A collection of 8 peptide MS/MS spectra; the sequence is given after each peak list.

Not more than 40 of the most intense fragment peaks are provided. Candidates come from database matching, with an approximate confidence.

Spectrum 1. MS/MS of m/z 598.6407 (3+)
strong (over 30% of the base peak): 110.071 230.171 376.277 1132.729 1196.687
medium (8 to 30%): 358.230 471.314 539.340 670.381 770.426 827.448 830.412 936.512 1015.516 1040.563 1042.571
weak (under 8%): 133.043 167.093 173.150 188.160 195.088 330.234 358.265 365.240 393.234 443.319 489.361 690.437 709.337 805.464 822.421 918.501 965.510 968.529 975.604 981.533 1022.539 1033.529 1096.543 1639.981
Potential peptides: {"[TMT6plex]-QIPSDGHC[Carbamidomethyl]MYK[TMT6plex]": "99%"}
Cleavages seen: 8 of 10; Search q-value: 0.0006; Taxon: Homo sapiens; Precursor neutral mass: 1792.900 Da
Identified fragments: 110.071 Imm-H | 133.043 Imm-C(cam) | 167.093 int(GH-CO) | 195.088 int(GH) | 230.171 whole tag | 330.234 a1 | 358.230 b1 | 358.265 y1-H2O | 376.277 y1 | 443.319 a2 | 471.314 b2 | 539.340 y2 | 670.381 y3 | 770.426 b5 | 827.448 b6 | 830.412 y4

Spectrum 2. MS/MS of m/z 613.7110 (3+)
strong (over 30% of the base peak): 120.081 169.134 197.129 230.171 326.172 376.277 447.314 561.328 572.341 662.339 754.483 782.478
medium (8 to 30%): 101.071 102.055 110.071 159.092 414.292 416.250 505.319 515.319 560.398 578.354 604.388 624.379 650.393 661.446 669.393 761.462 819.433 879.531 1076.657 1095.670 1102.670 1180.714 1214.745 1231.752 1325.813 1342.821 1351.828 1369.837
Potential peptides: {"[TMT6plex]-WVGPLPVEATLAK[TMT6plex]": "99%"}
Cleavages seen: 10 of 12; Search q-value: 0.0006; Taxon: Homo sapiens; Precursor neutral mass: 1838.111 Da
Identified fragments: 102.055 Imm-E | 159.092 Imm-W | 169.134 int(PV-CO) | 197.129 int(PV) | 230.171 whole tag | 326.172 int(PVE) | 376.277 y1 | 416.250 b1 | 447.314 y2 | 515.319 b2 | 560.398 y3 | 572.341 b3 | 661.446 y4 | 669.393 b4 | 754.483 a5 | 782.478 b5 | 879.531 b6

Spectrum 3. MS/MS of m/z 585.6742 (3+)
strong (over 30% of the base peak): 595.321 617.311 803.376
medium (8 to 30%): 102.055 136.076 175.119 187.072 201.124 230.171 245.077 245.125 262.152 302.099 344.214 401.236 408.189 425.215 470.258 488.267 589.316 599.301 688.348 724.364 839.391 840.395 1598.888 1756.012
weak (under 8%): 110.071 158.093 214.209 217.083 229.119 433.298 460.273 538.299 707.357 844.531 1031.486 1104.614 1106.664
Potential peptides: {"[TMT6plex]-K[TMT6plex]QEMEAFGK[TMT6plex]": "90%"}
Cleavages seen: 3 of 8; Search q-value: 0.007; Taxon: Homo sapiens; Precursor neutral mass: 1754.001 Da
Identified fragments: 102.055 Imm-E | 230.171 whole tag | 433.298 y2 | 844.531 b3 | 1104.614 b5

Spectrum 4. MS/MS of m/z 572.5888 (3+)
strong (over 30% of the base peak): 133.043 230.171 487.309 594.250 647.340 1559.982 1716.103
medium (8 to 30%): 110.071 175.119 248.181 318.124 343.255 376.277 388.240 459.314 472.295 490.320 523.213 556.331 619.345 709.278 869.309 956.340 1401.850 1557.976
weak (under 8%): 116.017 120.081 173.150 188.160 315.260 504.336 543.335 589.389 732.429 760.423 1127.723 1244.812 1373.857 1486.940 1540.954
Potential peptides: {"[TMT6plex]-TGVC[Carbamidomethyl]ISC[Carbamidomethyl]DAGMC[Carbamidomethyl]R": "99%"}
Cleavages seen: 9 of 12; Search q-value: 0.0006; Taxon: Homo sapiens; Precursor neutral mass: 1714.745 Da
Identified fragments: 133.043 Imm-C(cam) | 175.119 y1 | 230.171 whole tag | 318.124 y2-NH3 | 388.240 b2 | 459.314 a3 | 487.309 b3 | 523.213 y4 | 594.250 y5 | 619.345 a4 | 647.340 b4 | 709.278 y6 | 732.429 a5 | 760.423 b5 | 869.309 y7 | 956.340 y8

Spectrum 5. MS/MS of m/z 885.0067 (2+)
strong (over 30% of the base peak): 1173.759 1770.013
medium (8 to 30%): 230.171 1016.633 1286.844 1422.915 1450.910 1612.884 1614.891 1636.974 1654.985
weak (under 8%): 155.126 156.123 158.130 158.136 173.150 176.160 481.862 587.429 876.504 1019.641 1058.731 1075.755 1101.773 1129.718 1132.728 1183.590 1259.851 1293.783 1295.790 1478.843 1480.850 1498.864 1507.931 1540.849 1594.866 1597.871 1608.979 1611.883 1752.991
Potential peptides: {"[TMT6plex]-K[TMT6plex]K[TMT6plex]NDIYGED": "85%"}
Cleavages seen: 4 of 8; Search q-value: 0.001; Taxon: Homo sapiens; Precursor neutral mass: 1767.999 Da
Identified fragments: 230.171 whole tag | 587.429 b1 | 876.504 parent-NH3(2+) | 1058.731 b3 | 1173.759 b4 | 1286.844 b5

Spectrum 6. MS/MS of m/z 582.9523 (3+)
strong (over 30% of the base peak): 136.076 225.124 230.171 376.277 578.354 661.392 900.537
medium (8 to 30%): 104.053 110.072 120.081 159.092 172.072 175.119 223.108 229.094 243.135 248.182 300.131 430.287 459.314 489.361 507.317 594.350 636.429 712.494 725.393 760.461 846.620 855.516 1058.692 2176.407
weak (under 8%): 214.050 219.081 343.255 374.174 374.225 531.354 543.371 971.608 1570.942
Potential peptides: {"[Acetyl]-SIMSYNGGAVM[Oxidation]AMK[TMT6plex]": "90%"}
Cleavages seen: 6 of 13; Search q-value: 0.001; Taxon: Homo sapiens; Precursor neutral mass: 1745.835 Da
Identified fragments: 104.053 Imm-M | 136.076 Imm-Y | 225.124 b2-H2O | 229.094 int(NGG) | 230.171 whole tag | 243.135 b2 | 300.131 int(NGGA) | 374.174 b3 | 376.277 y1 | 507.317 y2 | 578.354 y3 | 661.392 y4-CH4SO | 725.393 y4 | 760.461 y5-CH4SO

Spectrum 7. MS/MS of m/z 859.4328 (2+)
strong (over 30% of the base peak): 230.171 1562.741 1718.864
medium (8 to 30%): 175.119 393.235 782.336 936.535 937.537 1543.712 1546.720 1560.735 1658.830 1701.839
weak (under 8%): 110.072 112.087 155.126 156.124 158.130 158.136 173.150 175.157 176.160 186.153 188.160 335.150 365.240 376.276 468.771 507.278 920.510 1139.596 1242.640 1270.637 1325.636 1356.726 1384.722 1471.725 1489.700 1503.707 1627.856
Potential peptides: {"[TMT6plex]-YNC[Carbamidomethyl]DK[TMT6plex]MIC[Carbamidomethyl]R": "99%"}
Cleavages seen: 7 of 8; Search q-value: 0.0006; Taxon: Homo sapiens; Precursor neutral mass: 1716.851 Da
Identified fragments: 112.087 Imm-R-NH3 | 175.119 y1 | 230.171 whole tag | 335.150 y2 | 365.240 a1 | 393.235 b1 | 468.771 y5(2+) | 507.278 b2 | 782.336 b4 | 936.535 y5 | 1139.596 b5 | 1242.640 a6 | 1270.637 b6 | 1325.636 y8

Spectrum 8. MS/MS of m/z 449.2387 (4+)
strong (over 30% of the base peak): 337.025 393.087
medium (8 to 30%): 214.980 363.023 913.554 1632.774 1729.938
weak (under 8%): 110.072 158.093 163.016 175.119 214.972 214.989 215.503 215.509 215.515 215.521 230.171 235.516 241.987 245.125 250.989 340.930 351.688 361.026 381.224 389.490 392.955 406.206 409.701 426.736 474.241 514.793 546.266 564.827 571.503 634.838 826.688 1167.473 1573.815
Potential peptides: {"[TMT6plex]-K[TMT6plex]GGPDDRGM[Oxidation]GSSR": "90%"}
Cleavages seen: 4 of 12; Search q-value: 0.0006; Taxon: Homo sapiens; Precursor neutral mass: 1792.926 Da
Identified fragments: 158.093 y1-NH3 | 175.119 y1 | 230.171 whole tag | 245.125 y2-NH3 | 406.206 y4 | 514.793 b6(2+) | 546.266 y6-CH4SO | 913.554 b5

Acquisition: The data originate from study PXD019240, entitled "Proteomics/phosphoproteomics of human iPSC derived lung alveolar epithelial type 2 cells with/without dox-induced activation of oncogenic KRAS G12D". Source organism: Homo sapiens. Proteins were proteolysed with trypsin. The peptides were measured on Q Exactive HF-X. The software merged each recognised isotope cluster into one peak at charge 1.